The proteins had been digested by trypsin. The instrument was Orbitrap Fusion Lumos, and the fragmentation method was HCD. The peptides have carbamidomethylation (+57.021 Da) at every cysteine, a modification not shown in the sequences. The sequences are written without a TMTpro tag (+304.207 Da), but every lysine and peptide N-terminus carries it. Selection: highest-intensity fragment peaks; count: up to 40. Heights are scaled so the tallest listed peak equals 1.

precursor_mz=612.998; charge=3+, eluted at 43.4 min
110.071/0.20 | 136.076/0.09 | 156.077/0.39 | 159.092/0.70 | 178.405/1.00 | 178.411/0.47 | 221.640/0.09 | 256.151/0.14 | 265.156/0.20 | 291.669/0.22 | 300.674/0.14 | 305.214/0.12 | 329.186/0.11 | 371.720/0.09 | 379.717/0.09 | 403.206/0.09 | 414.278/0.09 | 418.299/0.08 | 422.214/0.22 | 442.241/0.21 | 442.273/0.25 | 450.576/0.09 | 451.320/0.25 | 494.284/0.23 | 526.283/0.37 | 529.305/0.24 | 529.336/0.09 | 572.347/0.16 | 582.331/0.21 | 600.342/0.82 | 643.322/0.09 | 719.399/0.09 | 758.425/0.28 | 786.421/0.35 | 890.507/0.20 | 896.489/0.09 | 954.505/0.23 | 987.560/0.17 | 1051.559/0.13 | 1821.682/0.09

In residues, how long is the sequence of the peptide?
A total of 13 residues.

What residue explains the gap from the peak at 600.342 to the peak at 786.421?
Gap: 186.079 | Match: tryptophan (W) | Residue mass: 186.079

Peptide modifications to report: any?
Yep: oxidation on M11.

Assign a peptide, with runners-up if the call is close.
* HSAWPPTLLQM(+15.99)VH (confidence 0.99)

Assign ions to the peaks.
y1 at 156.077; y5 at 643.322; y8 at 954.505; y9 at 1051.559; y9++ at 526.283; b1 at 442.273; b1++ at 221.640; b2 at 529.305; b2++ at 265.156; b3 at 600.342; b3++ at 300.674; b4 at 786.421; b5++ at 442.241; y8-CH4SO at 890.507; y9-CH4SO at 987.560; y9-CH4SO++ at 494.284; b2-H2O++ at 256.151; b3-H2O at 582.331; b3-H2O++ at 291.669; a1 at 414.278; a3 at 572.347; a4 at 758.425; H immonium at 110.071; W immonium at 159.092; cleaved tag at 305.214

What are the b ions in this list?
b1, b2, b3, b4 and b5.

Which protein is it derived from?
ARF GTPase-activating protein GIT1 (GIT1, Q9Y2X7), residues 53 to 65.